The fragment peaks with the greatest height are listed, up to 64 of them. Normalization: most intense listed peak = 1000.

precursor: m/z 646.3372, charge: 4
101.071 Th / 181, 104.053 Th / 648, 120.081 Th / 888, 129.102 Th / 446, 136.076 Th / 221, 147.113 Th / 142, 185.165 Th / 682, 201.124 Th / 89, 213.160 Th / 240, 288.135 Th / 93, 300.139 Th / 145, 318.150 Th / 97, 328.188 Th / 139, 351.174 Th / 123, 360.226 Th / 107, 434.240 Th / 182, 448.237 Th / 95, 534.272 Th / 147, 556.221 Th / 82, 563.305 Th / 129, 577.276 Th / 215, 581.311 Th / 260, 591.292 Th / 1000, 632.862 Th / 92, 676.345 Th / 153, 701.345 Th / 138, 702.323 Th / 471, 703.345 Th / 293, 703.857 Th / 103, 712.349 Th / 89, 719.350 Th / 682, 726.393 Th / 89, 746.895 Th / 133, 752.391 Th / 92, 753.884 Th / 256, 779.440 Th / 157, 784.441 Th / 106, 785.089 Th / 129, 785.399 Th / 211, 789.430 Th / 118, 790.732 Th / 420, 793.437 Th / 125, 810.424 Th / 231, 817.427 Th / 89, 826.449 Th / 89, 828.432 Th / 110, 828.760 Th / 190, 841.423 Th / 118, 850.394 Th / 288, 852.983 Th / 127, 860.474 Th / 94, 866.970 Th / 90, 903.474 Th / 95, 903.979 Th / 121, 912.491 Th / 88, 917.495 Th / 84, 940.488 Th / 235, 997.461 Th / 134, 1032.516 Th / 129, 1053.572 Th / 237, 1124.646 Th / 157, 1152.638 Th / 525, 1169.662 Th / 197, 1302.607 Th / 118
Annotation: 147.113 -> y1 | 360.226 -> y3 | 534.272 -> y4 | 591.292 -> y5 | 719.350 -> y6 | 850.394 -> y7 | 997.461 -> y8 | 1302.607 -> y11 | 752.391 -> y19³⁺ | 790.732 -> y20³⁺ | 828.432 -> y21³⁺ | 213.160 -> b2 | 328.188 -> b3 | 1053.572 -> b9 | 1152.638 -> b10 | 793.437 -> b14²⁺ | 866.970 -> b15²⁺ | 129.102 -> y1-H2O | 702.323 -> y6-NH3 | 784.441 -> b14-H2O²⁺ | 185.165 -> a2 | 1124.646 -> a10 | 434.240 -> internal KGTF | 101.071 -> imm. Q | 104.053 -> imm. M | 120.081 -> imm. F | 828.760 -> y21³⁺ 13C
Match: VLDILRDNNVKGTFFMQGC[Propionamide]NVK - fairly high
Mods: propionamide on C19 | Monoisotopic mass: 2581.3145 Da | Error: +2.0 ppm | Explained intensity: 62% | Bonds covered: 13 of 21 | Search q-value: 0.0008 | From protein: Polysaccharide deacetylase (Amuc_1500, B2UL49) | Species: Akkermansia muciniphila

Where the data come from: Source organism: Akkermansia muciniphila ATCC BAA-835. Sample conditions: strain: MucT (ATCC BAA-835); material: cells; medium: basal medium; treatment: vehicle control; time: 21 h. The proteins had been digested by trypsin. Run on Orbitrap Exploris 480, fragmented with HCD.